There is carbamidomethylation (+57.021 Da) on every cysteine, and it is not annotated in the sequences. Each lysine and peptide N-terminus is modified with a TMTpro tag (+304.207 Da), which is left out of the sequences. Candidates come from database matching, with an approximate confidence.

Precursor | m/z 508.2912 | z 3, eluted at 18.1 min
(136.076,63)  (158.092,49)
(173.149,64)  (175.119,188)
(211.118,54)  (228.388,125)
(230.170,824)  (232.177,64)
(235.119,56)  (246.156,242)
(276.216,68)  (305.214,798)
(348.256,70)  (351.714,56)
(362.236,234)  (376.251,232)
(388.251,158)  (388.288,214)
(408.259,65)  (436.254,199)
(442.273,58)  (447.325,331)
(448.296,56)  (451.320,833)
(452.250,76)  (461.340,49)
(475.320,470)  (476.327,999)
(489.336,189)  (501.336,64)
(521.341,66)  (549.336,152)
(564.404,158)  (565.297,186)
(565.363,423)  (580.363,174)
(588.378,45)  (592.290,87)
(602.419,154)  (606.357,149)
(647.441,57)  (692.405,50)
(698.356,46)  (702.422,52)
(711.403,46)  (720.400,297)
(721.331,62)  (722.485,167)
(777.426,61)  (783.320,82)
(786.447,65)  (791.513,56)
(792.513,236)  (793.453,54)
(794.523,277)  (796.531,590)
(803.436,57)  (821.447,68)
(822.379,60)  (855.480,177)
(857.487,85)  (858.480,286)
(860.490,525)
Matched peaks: {"305.214": "intact tag", "351.714": "y3 2+", "451.320": "y1", "521.341": "a2", "549.336": "b2", "565.363": "y2", "606.357": "b3", "692.405": "a4", "702.422": "y3", "720.400": "b4", "786.447": "y4-NH3", "793.453": "a5", "803.436": "b5-H2O", "821.447": "b5"}
Candidate sequences: {"PFGNTHNK": 0.99}
PTMs: only the fixed ones
Elemental formula: C56[13C]14H109N15[15N]4O18
Share of listed intensity explained: 26%
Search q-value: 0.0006
Organism: Mus musculus
Precursor neutral mass: 1521.852 Da
Residues the ladder does not order: P1-F2

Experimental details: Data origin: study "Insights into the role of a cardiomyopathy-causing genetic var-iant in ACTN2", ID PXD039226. The sample is from Mus musculus. The sample: strain: C57BL/6J; material: embryonic heart ventricle; time: embryonic day 15.5; multiplexed genotypes: wild type and homozygous Actn2 p.Met228Thr (6 each). Enzymatic digestion was performed using trypsin. The mass spectrometer used for acquisition was Q Exactive HF.